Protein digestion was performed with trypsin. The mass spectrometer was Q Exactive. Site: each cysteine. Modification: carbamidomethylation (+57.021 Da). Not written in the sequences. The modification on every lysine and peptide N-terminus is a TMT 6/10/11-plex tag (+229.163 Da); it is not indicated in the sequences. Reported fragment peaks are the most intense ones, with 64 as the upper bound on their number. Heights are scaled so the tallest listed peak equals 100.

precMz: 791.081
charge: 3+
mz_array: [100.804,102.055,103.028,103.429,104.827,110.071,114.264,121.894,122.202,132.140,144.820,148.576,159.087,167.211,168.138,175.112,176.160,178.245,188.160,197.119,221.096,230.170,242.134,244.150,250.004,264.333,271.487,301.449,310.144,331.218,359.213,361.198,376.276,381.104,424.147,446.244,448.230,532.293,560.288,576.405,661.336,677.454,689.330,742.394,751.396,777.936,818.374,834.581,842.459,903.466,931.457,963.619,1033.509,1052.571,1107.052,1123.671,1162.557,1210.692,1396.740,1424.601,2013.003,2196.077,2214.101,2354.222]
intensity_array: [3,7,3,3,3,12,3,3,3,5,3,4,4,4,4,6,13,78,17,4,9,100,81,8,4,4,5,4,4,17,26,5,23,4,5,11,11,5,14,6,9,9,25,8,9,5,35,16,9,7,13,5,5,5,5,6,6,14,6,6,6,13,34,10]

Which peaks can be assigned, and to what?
[(376.28, "y1 +K"), (834.58, "y3 +TK"), (963.62, "y4 +E"), (1210.69, "y6 +SC"), (359.21, "b1 +E"), (446.24, "b2 +S"), (560.29, "b3 +N"), (689.33, "b4 +E"), (818.37, "b5 +E"), (931.46, "b6 +L"), (331.22, "a1"), (532.29, "a3"), (661.34, "a4"), (903.47, "a6"), (102.06, "imm(E)"), (230.17, "intact tag")]

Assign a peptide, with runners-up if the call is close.
* ESNEELTESCETKK 0.99

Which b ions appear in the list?
b1, b2, b3, b4, b5 and b6.